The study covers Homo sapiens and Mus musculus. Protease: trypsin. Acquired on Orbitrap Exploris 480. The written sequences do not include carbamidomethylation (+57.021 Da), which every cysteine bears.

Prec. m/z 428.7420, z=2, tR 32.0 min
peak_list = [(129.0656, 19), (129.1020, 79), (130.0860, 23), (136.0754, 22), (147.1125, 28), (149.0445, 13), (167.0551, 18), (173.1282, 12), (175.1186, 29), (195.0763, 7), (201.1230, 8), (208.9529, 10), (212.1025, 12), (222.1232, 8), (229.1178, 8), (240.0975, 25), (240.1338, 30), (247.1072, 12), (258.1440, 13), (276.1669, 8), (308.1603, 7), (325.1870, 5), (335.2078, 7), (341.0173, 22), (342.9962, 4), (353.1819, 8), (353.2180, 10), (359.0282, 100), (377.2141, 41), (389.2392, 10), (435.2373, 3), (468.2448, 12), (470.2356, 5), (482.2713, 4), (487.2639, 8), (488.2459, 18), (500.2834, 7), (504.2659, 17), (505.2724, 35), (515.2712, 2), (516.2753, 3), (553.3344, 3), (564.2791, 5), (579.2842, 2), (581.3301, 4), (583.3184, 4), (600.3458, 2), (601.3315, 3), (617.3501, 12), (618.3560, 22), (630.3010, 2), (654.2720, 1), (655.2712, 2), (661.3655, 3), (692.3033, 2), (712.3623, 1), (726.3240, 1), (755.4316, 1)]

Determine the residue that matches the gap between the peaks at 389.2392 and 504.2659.
Difference 115.0267, in line with aspartate (D) (residue mass 115.0269).

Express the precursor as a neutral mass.
Subtract 1.00728 from the m/z and multiply the result by 2: 855.469 Da.

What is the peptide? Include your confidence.
1) [Gln->pyro-Glu]-QKIDELK - highly likely, 95%

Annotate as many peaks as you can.
147.11 y1+
389.24 y3+
504.27 y4+
617.35 y5+
240.13 b2+
353.22 b3+
468.24 b4+
129.10 y1-H2O+
130.09 y1-NH3+
222.12 b2-H2O+
335.21 b3-H2O+

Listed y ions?
y1, y3, y4 and y5.